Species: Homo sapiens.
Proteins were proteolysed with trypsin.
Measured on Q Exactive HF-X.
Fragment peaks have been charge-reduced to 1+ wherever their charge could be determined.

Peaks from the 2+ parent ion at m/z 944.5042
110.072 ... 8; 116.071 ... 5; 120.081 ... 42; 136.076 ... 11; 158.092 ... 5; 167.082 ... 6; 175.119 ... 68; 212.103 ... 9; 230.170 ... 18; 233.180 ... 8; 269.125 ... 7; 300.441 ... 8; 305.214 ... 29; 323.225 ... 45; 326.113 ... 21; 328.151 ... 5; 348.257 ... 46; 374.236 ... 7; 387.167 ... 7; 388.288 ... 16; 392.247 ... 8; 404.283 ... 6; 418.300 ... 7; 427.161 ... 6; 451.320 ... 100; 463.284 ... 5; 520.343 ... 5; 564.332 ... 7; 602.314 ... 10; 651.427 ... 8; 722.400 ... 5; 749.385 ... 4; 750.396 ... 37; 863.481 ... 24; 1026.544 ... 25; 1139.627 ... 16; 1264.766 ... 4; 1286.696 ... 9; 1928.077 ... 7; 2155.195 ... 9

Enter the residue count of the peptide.
It contains 11 residues.

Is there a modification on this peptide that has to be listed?
Yes, report a TMTpro tag on the N-terminus, trioxidation on C10 and a TMTpro tag on K11.

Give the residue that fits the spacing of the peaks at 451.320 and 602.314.
Subtraction gives 150.994, which matches the residue mass of cysteine (C) with trioxidation (150.994).

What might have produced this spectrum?
1) [TMTpro]-SATGEIYLFC[Trioxidation]K[TMTpro]	90%

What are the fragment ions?
- 120.08: F immonium
- 136.08: Y immonium
- 305.21: whole tag
- 392.25: b1
- 451.32: y1
- 463.28: b2
- 564.33: b3
- 602.31: y2
- 722.40: a5
- 749.39: y3
- 750.40: b5
- 863.48: b6
- 1026.54: b7
- 1139.63: b8
- 1286.70: b9

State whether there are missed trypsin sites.
None present.

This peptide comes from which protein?
Phospholipid-transporting ATPase IH (ATP11A, P98196), residues 566 to 576.

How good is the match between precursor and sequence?
Theoretical m/z 944.5045; mass error -0.3 ppm.